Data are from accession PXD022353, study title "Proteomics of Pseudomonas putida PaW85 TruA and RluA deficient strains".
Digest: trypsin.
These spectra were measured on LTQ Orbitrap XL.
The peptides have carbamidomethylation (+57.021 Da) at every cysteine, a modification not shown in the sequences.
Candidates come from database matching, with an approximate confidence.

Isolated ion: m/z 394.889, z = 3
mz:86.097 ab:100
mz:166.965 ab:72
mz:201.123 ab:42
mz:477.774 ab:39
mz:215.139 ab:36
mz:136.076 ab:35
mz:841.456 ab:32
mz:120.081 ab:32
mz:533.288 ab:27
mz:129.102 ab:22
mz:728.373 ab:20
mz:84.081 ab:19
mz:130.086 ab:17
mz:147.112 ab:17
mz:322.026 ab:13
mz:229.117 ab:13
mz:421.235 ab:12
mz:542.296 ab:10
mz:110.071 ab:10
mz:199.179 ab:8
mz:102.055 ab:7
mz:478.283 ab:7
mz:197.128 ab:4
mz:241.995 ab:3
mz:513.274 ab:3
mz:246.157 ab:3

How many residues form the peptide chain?
Peptide length = 9 residues.

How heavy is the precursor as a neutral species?
Computed: 1181.645 Da. Method: (m/z − 1.00728) × 3.

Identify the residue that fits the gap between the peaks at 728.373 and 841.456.
The interval measures 113.083 and matches leucine or isoleucine (L/I), residue mass 113.084.

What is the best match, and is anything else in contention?
VEILDRYFK (99%)

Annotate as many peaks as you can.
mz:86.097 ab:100 imm. L/I
mz:166.965 ab:72 ?
mz:201.123 ab:42 a2
mz:477.774 ab:39 y7^2+
mz:215.139 ab:36 ?
mz:136.076 ab:35 imm. Y
mz:841.456 ab:32 y6
mz:120.081 ab:32 imm. F
mz:533.288 ab:27 y8-H2O^2+
mz:129.102 ab:22 y1-H2O
mz:728.373 ab:20 y5
mz:84.081 ab:19 imm. K-NH3
mz:130.086 ab:17 y1-NH3
mz:147.112 ab:17 y1
mz:322.026 ab:13 ?
mz:229.117 ab:13 b2
mz:421.235 ab:12 y6^2+
mz:542.296 ab:10 y8^2+
mz:110.071 ab:10 ?
mz:199.179 ab:8 ?
mz:102.055 ab:7 imm. E
mz:478.283 ab:7 ?
mz:197.128 ab:4 ?
mz:241.995 ab:3 ?
mz:513.274 ab:3 ?
mz:246.157 ab:3 ?

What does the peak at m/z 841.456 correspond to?
The signal at m/z 841.456 corresponds to y6, namely the last 6 residues (LDRYFK), charge 1+.

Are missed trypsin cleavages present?
n = 1; after R6.

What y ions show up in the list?
y1, y5, y6, y7 and y8.

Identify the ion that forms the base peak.
m/z 86.097 corresponds to imm. L/I, i.e. the immonium ion of leucine or isoleucine.